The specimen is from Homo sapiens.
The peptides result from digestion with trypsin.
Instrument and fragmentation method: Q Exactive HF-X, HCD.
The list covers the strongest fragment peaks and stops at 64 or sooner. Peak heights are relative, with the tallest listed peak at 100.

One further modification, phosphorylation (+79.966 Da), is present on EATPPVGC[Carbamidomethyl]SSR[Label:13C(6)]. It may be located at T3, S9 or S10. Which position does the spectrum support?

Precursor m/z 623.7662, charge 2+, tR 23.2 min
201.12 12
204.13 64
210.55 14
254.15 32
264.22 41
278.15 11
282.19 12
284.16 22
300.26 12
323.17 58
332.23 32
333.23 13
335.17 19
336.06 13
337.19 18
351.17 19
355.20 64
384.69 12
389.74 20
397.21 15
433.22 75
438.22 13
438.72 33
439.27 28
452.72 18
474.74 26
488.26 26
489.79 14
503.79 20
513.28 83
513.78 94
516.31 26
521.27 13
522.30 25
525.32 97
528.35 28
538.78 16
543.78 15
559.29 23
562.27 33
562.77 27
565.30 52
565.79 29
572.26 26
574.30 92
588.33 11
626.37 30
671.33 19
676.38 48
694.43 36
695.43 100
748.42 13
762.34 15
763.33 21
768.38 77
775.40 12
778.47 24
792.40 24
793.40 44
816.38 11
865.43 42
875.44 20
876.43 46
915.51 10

The site is T3, and the peptide is written EAT[Phospho]PPVGC[Carbamidomethyl]SSR[Label:13C(6)]. Localization to T3 is in line with y8^2 at 433.22, y7 at 768.38 and y8 at 865.43; localization to S9 is not. Looking at y8^2 at 433.22, y7 at 768.38 and y8 at 865.43, the match is with T3, not with S10.

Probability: 0.99
Peak annotations: 384.69 y7^2; 433.22 y8^2; 474.74 y9-H3PO4^2; 572.26 y5; 671.33 y6; 768.38 y7; 865.43 y8